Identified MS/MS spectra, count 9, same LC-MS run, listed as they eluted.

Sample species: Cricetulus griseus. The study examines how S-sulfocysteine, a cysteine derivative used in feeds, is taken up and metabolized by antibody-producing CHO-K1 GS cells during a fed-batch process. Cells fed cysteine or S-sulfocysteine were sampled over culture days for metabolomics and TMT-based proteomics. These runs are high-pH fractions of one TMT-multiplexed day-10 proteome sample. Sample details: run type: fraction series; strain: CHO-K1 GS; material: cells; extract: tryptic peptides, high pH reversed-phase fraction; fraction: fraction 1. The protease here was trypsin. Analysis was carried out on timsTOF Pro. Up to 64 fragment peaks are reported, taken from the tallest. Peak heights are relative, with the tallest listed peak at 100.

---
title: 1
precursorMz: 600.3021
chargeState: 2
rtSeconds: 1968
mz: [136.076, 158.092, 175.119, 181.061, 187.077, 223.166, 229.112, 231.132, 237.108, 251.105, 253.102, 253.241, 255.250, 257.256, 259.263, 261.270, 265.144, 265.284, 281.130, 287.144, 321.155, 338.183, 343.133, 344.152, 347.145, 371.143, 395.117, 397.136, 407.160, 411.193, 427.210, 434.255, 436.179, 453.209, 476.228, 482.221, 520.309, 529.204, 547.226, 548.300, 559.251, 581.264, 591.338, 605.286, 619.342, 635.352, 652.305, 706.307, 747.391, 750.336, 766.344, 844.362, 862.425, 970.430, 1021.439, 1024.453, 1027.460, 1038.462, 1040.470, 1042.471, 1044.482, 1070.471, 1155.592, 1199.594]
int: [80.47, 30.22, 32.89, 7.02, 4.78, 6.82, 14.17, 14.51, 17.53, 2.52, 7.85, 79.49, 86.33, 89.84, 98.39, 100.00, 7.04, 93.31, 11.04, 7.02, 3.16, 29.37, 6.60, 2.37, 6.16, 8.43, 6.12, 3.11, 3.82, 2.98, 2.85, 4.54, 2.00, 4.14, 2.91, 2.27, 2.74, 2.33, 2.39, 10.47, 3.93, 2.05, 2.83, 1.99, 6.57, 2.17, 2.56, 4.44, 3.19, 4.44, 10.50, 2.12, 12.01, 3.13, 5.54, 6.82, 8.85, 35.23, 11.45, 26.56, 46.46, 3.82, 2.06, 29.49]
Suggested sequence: (tmtpro)-ENAQDYR
Probability correct: 0.99
Could also be: n/a
Chemical formula: C44[13C]7H79N13[15N]2O18
Calculated monoisotopic mass: 1198.5903 Da
Precursor mass error: -0.5 ppm
Cleavages seen: 6 of 6
Fragment annotation:
136.08 imm. Y
158.09 y1-NH3
175.12 y1
321.16 y2-NH3
338.18 y2
434.26 b1
436.18 y3-NH3
453.21 y3
520.31 a2
548.30 b2
581.26 y4
591.34 a3
619.34 b3
652.31 y5
747.39 b4
766.34 y6
862.43 b5
1199.59 parent

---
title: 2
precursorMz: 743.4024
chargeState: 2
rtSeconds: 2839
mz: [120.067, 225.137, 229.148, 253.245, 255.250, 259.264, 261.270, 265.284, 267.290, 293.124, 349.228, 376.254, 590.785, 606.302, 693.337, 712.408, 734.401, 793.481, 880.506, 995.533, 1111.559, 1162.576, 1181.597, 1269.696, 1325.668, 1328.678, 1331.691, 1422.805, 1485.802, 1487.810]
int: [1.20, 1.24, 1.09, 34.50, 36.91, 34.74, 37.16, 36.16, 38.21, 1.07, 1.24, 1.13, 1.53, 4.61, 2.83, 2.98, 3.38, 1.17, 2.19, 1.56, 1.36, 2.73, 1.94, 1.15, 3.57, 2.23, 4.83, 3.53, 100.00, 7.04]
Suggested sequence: (tmtpro)-ADDSPSGTK(tmtpro)
Probability correct: 0.90
Could also be: n/a
Chemical formula: C50[13C]14H106N12[15N]4O23
Calculated monoisotopic mass: 1484.7968 Da
Precursor mass error: -4.4 ppm
Cleavages seen: 4 of 8
Fragment annotation:
376.25 b1
606.30 b3
693.34 b4
734.40 parent-H2O++
793.48 y5
880.51 y6
995.53 y7
1485.80 parent

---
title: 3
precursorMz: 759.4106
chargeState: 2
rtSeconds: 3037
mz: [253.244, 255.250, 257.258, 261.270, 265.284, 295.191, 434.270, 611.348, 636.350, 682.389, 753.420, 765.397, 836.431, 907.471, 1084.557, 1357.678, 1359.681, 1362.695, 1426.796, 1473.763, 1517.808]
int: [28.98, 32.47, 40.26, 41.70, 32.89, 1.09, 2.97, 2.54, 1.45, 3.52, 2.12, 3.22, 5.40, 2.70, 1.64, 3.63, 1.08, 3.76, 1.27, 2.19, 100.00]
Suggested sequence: (tmtpro)-ETTEAAC(cam)K(tmtpro)
Probability correct: 0.90
Could also be: n/a
Chemical formula: C51[13C]14H110N12[15N]4O22S
Calculated monoisotopic mass: 1516.8052 Da
Precursor mass error: +0.9 ppm
Cleavages seen: 5 of 7
Fragment annotation:
611.35 y2
636.35 b3
682.39 y3
753.42 y4
765.40 b4
836.43 b5
907.47 b6
1084.56 y7
1517.81 parent

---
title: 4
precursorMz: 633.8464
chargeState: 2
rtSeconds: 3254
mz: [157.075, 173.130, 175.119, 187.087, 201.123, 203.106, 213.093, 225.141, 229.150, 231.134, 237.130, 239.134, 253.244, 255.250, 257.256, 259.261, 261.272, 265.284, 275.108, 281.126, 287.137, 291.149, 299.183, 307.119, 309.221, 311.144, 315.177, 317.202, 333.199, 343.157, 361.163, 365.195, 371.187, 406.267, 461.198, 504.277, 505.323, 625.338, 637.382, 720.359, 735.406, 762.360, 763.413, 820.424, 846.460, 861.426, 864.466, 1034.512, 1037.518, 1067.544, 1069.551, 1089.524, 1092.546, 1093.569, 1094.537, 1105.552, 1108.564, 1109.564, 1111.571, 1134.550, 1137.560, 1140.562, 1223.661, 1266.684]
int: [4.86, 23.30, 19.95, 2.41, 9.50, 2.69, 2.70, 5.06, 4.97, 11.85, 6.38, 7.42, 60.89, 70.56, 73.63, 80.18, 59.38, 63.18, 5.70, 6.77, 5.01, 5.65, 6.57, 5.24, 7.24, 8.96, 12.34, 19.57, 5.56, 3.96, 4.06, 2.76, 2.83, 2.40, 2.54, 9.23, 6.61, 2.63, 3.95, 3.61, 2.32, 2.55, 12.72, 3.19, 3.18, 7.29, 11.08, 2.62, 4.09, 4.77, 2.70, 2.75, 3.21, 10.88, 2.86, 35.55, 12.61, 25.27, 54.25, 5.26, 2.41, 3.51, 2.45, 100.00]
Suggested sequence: (tmtpro)-TVEETVER
Probability correct: 0.90
Could also be: n/a
Chemical formula: C47[13C]7H92N12[15N]2O20
Calculated monoisotopic mass: 1265.6788 Da
Precursor mass error: -0.4 ppm
Cleavages seen: 5 of 7
Fragment annotation:
175.12 y1
287.14 y2-NH3
406.27 b1
504.28 y4
505.32 b2
625.34 parent-NH3++
762.36 y6
763.41 b4
846.46 b5-H2O
861.43 y7
864.47 b5
1266.68 parent

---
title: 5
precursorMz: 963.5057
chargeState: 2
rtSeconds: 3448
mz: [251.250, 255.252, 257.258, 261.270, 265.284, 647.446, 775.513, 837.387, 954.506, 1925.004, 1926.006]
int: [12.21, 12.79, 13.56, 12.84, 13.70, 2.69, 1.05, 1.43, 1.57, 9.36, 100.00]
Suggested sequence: (tmtpro)-SNDTDAQDQPVK(tmtpro)
Probability correct: 0.90
Could also be: n/a
Chemical formula: C68[13C]14H134N18[15N]4O30
Calculated monoisotopic mass: 1924.9987 Da
Precursor mass error: -1.0 ppm
Cleavages seen: 3 of 11
Fragment annotation:
647.45 y3
775.51 y4
837.39 b5
954.51 parent-H2O++
1926.01 parent

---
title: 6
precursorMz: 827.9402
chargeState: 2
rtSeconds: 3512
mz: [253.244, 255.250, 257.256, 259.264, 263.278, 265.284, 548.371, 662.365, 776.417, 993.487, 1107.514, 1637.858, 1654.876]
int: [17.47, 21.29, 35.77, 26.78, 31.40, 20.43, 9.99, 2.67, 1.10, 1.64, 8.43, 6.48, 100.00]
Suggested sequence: (tmtpro)-EVENSEDPK(tmtpro)
Probability correct: 0.90
Could also be: n/a
Chemical formula: C58[13C]14H117N13[15N]4O26
Calculated monoisotopic mass: 1653.8707 Da
Precursor mass error: -2.9 ppm
Cleavages seen: 3 of 8
Fragment annotation:
548.37 y2
662.37 b3
776.42 b4
1107.51 b7
1654.88 parent

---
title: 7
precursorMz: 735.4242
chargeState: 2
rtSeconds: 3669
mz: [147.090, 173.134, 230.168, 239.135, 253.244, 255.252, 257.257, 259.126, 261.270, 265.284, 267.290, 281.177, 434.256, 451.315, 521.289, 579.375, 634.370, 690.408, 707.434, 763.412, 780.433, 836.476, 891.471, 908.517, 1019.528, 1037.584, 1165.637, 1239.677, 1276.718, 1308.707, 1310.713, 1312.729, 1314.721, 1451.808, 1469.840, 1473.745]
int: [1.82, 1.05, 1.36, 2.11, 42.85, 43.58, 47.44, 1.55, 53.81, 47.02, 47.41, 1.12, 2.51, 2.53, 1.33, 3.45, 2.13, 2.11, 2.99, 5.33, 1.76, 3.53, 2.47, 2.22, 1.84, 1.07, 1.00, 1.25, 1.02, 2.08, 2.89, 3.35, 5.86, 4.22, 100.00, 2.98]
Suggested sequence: (tmtpro)-ESLEQQK(tmtpro)
Probability correct: 0.90
Could also be: n/a
Chemical formula: C51[13C]14H110N12[15N]4O21
Calculated monoisotopic mass: 1468.8383 Da
Precursor mass error: -3.0 ppm
Cleavages seen: 6 of 6
Fragment annotation:
434.26 b1
451.32 y1
521.29 b2
579.38 y2
634.37 b3
690.41 y3-NH3
707.43 y3
763.41 b4
836.48 y4
891.47 b5
1019.53 b6
1469.84 parent

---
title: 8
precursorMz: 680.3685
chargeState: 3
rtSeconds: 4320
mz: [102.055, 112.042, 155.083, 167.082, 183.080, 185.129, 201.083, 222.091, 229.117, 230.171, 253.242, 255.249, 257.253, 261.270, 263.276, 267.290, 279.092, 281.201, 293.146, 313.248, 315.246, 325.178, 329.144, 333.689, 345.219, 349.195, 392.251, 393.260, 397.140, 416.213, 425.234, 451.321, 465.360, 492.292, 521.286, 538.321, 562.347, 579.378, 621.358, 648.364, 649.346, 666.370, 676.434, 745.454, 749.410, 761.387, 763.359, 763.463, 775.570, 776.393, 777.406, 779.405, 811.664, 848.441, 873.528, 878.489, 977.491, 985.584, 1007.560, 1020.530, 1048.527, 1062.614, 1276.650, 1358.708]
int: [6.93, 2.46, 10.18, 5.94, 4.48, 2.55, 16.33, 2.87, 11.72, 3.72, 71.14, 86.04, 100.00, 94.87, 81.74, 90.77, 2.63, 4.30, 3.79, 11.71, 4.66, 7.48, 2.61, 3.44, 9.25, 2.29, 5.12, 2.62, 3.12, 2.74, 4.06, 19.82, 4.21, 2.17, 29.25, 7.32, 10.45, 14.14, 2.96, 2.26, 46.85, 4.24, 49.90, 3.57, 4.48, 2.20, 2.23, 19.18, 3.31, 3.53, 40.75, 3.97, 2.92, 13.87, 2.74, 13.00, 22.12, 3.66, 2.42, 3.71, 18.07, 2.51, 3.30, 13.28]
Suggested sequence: (tmtpro)-SEQQAEALDSPQK(tmtpro)
Probability correct: 0.99
Could also be: n/a
Chemical formula: C74[13C]14H145N19[15N]4O31
Calculated monoisotopic mass: 2038.0828 Da
Precursor mass error: +0.4 ppm
Cleavages seen: 12 of 12
Fragment annotation:
102.06 imm. E
329.14 int(QAE)
392.25 b1
451.32 y1
521.29 b2
562.35 y2-NH3
579.38 y2
621.36 a3
649.35 b3
676.43 y3
745.45 y4-H2O
749.41 a4
763.46 y4
777.41 b4
848.44 b5
878.49 y5
977.49 b6
1020.53 a7
1048.53 b7
1062.61 y7
1276.65 b9

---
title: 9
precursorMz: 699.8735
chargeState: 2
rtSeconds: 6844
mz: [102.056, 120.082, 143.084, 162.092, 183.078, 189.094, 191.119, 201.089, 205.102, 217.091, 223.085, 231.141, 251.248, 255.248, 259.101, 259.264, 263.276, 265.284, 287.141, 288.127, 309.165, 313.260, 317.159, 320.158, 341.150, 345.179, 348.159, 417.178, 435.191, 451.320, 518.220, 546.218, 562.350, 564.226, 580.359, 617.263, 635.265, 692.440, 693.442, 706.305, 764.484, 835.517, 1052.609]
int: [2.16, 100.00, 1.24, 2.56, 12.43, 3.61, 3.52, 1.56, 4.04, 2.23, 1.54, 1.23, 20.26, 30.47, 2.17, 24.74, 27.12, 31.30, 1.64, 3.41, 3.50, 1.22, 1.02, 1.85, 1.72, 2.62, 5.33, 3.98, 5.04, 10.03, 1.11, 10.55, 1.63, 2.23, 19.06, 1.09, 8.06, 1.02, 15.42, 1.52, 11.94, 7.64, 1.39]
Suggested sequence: (ac)-SAFSEAALEK(tmtpro)
Probability correct: 0.99
Could also be: n/a
Chemical formula: C56[13C]7H100N12[15N]2O21
Calculated monoisotopic mass: 1397.7363 Da
Precursor mass error: -2.8 ppm
Cleavages seen: 8 of 9
Fragment annotation:
102.06 a1
120.08 imm. F
183.08 b2-H2O
201.09 b2
320.16 a3
348.16 b3
417.18 b4-H2O
435.19 b4
451.32 y1
546.22 b5-H2O
562.35 y2-H2O
564.23 b5
580.36 y2
617.26 b6-H2O
635.27 b6
693.44 y3
706.31 b7
764.48 y4
835.52 y5